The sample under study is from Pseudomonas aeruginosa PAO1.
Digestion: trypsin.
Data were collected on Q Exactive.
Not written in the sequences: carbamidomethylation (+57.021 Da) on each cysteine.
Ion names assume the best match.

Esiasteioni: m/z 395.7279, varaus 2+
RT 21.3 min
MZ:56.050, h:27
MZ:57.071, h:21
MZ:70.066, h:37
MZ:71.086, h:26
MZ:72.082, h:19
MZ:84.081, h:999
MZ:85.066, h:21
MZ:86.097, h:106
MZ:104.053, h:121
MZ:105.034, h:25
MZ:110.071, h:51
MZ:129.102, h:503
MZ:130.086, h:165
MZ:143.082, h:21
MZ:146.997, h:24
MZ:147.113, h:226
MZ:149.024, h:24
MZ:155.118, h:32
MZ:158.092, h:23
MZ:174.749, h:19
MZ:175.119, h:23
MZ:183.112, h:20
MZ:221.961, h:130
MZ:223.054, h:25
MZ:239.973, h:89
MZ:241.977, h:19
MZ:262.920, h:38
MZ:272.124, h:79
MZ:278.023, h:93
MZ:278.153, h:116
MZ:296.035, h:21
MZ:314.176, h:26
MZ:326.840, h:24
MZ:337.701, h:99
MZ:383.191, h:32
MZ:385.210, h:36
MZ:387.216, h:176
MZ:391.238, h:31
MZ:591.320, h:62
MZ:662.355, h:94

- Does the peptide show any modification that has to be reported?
  No, none.

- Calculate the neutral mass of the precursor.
  In daltons, 789.441, from (m/z − 1.00728) × 2.

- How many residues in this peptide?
  Peptide length = 7 residues.

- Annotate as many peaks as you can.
  147.11 is y1, 278.15 is y2, 391.24 is y3, 591.32 is y5, 662.36 is y6, 129.10 is y1-H2O, 130.09 is y1-NH3, 183.11 is b2-NH3, 383.19 is b4-NH3, 387.22 is precursor-NH3^2, 272.12 is internal AAE, 385.21 is internal AAEI, 84.08 is immonium K-NH3, 86.10 is immonium L/I, 104.05 is immonium M

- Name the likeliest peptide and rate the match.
  1. KAAEIMK (prob. 99%)

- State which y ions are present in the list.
  y1, y2, y3, y5 and y6.

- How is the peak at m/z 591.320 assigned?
  You are looking at y5 at m/z 591.320, which corresponds to the last 5 residues (AEIMK), charge 1+.

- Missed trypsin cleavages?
  1 (after K1).

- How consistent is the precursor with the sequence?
  Error in ppm: -0.8 (calculated m/z 395.7282).